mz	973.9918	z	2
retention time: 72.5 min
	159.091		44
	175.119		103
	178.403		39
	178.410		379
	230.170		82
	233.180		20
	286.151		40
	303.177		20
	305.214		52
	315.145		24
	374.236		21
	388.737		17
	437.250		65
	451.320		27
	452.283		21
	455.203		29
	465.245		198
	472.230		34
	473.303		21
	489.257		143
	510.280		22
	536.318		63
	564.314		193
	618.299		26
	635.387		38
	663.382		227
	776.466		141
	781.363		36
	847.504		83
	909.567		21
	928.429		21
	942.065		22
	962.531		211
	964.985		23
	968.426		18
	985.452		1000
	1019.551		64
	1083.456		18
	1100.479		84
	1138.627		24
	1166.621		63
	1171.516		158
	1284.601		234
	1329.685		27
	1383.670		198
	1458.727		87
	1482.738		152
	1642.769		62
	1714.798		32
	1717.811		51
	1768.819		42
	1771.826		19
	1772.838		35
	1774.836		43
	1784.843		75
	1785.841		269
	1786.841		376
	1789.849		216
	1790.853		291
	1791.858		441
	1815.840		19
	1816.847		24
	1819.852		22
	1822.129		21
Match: (+304.21)-C(+57.02)VVLADGFYEWQR (secure)
Chemical formula: C83[13C]7H132N20[15N]2O24S; Protein: Abasic site processing protein HMCES (HMCES, Q96FZ2); Location: 118-130; Neutral mass: 1945.969 Da
Assignments: [(159.091, "immonium W"), (175.119, "y1"), (286.151, "y2-NH3"), (303.177, "y2"), (305.214, "intact tag"), (315.145, "WQ internal"), (437.250, "a1"), (465.245, "b1"), (472.230, "y3-NH3"), (489.257, "y3"), (536.318, "a2"), (564.314, "b2"), (618.299, "y4"), (635.387, "a3"), (663.382, "b3"), (776.466, "b4"), (781.363, "y5"), (847.504, "b5"), (928.429, "y6"), (962.531, "b6"), (964.985, "prec-H2O++"), (968.426, "y7-NH3"), (985.452, "y7"), (1019.551, "b7"), (1083.456, "y8-NH3"), (1100.479, "y8"), (1138.627, "a8"), (1166.621, "b8"), (1171.516, "y9"), (1284.601, "y10"), (1329.685, "b9"), (1383.670, "y11"), (1458.727, "b10"), (1482.738, "y12")]

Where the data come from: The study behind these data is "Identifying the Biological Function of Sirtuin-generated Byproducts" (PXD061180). The sample under study is from Homo sapiens. Experimental condition: strain: HCT116; material: cell lysate; extract: soluble fraction after 48-58 °C heat gradient; multiplexed treatments: water control, O-acetyl-ADP-ribose, ADP-ribose, nicotinamide, NAD, AMP (1 mM each). Protease: trypsin. Instrument and fragmentation method: Orbitrap Fusion Lumos, HCD.